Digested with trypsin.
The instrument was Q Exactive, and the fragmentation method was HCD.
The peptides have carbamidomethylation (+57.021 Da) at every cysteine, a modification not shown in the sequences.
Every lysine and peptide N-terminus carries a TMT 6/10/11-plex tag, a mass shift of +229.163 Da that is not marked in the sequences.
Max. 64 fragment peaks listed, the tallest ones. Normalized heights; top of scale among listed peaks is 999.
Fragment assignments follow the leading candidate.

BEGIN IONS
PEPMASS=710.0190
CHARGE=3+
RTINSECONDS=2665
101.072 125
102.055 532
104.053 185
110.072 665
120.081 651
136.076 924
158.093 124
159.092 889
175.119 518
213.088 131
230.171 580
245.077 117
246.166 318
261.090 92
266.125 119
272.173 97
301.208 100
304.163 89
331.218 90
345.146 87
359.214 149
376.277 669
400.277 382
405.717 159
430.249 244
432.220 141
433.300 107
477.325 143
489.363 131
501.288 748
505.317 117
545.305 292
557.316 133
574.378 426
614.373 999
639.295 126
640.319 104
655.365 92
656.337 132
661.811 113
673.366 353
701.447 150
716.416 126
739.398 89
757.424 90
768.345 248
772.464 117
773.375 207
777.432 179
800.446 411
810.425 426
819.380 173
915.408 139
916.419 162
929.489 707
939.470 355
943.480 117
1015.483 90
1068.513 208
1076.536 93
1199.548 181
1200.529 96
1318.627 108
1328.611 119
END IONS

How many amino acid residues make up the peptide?
15 residues.

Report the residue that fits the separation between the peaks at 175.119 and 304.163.
Gap 129.044: glutamate (E), residue mass 129.043.

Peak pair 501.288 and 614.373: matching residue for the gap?
A residue mass of 113.084, that of leucine or isoleucine (L/I), matches the observed gap of 113.085.

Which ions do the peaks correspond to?
| m/z | ion |
|---|---|
| 175.12 | y1+ |
| 304.16 | y2+ |
| 432.22 | y3+ |
| 545.31 | y4+ |
| 673.37 | y5+ |
| 810.43 | y6+ |
| 405.72 | y6++ |
| 939.47 | y7+ |
| 1068.51 | y8+ |
| 1199.55 | y9+ |
| 1328.61 | y10+ |
| 359.21 | b1+ |
| 430.25 | b2+ |
| 501.29 | b3+ |
| 614.37 | b4+ |
| 800.45 | b5+ |
| 929.49 | b6+ |
| 1318.63 | b9+ |
| 158.09 | y1-NH3+ |
| 655.37 | y5-H2O+ |
| 656.34 | y5-NH3+ |
| 331.22 | a1+ |
| 261.09 | internal EM |
| 266.13 | internal HQ |
| 101.07 | imm Q |
| 102.06 | imm E |
| 104.05 | imm M |
| 110.07 | imm H |
| 159.09 | imm W |
| 230.17 | tag ion |

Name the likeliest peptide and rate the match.
1. EAALWEMEEHQLQER	almost certain